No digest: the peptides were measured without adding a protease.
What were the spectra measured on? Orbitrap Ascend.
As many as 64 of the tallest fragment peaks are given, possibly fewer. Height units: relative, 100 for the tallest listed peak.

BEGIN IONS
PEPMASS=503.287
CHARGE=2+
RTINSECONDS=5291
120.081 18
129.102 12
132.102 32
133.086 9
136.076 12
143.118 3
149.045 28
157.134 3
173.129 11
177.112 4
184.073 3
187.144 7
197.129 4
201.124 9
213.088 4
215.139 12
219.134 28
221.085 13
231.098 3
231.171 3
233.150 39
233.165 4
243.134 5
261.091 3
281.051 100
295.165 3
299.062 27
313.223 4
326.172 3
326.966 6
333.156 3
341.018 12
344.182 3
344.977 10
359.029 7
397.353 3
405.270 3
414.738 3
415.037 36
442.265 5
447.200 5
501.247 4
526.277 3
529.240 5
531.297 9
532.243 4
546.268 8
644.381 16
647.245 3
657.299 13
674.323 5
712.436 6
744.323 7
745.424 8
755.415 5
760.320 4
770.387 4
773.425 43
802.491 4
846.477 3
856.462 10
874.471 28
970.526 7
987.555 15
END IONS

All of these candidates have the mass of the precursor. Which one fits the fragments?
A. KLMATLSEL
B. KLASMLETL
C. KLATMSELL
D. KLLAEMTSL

B = KLASMLETL. Compare the matched b and y ions: 3 for A, 7 for B, 3 for C and 3 for D.

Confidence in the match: very high
Marked peaks:
132.10  y1 +L
233.15  y2 +T
313.22  b3 +KLA
531.30  b5 +SM
644.38  b6 +L
773.43  b7 +E
874.47  b8 +T
215.14  y2-H2O
344.18  y3-H2O
755.42  b7-H2O
856.46  b8-H2O
745.42  a7
846.48  a8